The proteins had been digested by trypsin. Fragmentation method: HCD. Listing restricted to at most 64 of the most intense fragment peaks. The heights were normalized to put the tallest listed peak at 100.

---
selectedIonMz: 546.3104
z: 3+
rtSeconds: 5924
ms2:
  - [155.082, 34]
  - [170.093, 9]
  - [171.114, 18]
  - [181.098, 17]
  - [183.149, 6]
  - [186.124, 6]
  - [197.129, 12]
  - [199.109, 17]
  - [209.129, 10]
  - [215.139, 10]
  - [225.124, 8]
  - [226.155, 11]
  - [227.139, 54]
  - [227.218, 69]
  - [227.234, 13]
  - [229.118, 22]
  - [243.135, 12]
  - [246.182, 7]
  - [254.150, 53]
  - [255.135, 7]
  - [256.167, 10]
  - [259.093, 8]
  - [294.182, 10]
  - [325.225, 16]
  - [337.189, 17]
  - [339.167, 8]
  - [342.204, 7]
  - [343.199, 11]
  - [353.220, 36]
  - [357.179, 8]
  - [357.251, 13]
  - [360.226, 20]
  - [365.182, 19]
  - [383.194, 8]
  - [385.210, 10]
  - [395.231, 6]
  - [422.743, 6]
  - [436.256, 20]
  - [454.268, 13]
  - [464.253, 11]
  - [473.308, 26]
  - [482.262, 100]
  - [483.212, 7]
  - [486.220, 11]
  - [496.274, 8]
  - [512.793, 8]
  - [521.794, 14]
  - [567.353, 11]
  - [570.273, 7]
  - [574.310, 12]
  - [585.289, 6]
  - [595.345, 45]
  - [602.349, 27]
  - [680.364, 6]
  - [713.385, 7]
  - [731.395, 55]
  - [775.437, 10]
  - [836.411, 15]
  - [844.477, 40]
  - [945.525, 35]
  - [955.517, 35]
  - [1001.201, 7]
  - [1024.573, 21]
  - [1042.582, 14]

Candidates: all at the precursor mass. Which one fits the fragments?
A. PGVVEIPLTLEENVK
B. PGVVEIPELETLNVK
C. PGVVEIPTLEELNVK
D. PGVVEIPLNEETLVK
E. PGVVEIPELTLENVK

Option C. For the b and y ions, the match counts are 11 for A, 11 for B, 15 for C, 9 for D and 11 for E.

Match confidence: 99%
Ion assignments:
155.082 → b2
171.114 → PT-CO internal
181.098 → PT-H2O internal
197.129 → TL-H2O internal
199.109 → PT internal
215.139 → TL internal
225.124 → EI-H2O internal
226.155 → a3
229.118 → VE internal
243.135 → EI internal
246.182 → y2
254.150 → b3
256.167 → GVV internal
259.093 → EE internal
325.225 → a4
339.167 → ELN-H2O internal
342.204 → VEI internal
343.199 → y3-NH3
353.220 → b4
357.179 → ELN internal
360.226 → y3
385.210 → GVVE internal
422.743 → y7 2+
454.268 → a5
464.253 → b5-H2O
473.308 → y4
482.262 → b5
486.220 → EELN internal
512.793 → y9-H2O 2+
521.794 → y9 2+
567.353 → a6
595.345 → b6
602.349 → y5
713.385 → y6-H2O
731.395 → y6
775.437 → b8-H2O
844.477 → y7
945.525 → y8
1024.573 → y9-H2O
1042.582 → y9